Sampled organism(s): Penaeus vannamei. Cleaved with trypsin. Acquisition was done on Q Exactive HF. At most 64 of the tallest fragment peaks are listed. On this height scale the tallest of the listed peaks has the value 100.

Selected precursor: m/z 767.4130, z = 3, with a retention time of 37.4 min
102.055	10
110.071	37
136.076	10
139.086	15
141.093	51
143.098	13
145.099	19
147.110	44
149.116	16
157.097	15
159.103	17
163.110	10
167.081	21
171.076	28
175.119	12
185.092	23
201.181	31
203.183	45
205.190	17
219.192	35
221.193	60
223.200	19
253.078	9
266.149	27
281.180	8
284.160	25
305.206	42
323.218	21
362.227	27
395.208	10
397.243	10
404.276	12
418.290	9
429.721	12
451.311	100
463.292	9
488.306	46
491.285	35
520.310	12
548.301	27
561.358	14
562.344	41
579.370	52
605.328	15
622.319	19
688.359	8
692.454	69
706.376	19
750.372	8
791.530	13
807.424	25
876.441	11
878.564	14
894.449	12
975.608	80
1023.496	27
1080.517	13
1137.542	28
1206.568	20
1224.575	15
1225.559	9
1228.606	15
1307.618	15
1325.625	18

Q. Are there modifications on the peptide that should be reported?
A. Yes - an iTRAQ 8-plex tag on the N-terminus and an iTRAQ 8-plex tag on K17.

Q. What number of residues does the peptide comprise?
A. 17 residues.

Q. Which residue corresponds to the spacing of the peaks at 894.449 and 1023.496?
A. The gap equals 129.047 and corresponds to glutamate (E), which has a residue mass of 129.043.

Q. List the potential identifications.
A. (itraq8)-GWGTTSEGGSTPSVLQK(itraq8)
Match confidence: very high, 99%

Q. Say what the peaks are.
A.
451.311 → y1
579.370 → y2
692.454 → y3
791.530 → y4
878.564 → y5
975.608 → y6
488.306 → y6++
362.227 → b1
548.301 → b2
605.328 → b3
706.376 → b4
807.424 → b5
894.449 → b6
1023.496 → b7
1080.517 → b8
1137.542 → b9
1224.575 → b10
1325.625 → b11
561.358 → y2-H2O
562.344 → y2-NH3
688.359 → b4-H2O
876.441 → b6-H2O
1206.568 → b10-H2O
1307.618 → b11-H2O
520.310 → a2
157.097 → int(PS-CO)
167.081 → int(PS-H2O)
185.092 → int(PS)
266.149 → int(PSV-H2O)
284.160 → int(PSV)
397.243 → int(PSVL)
102.055 → Imm-E

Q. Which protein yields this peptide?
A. Trypsin (C7M84_012957, A0A3R7M720), residues 162 to 178 (other genes whose proteins hold it: 10).

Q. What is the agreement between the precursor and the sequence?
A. The calculated m/z comes out at 767.4163, for an error of -4.2 ppm.

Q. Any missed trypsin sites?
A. The peptide contains none.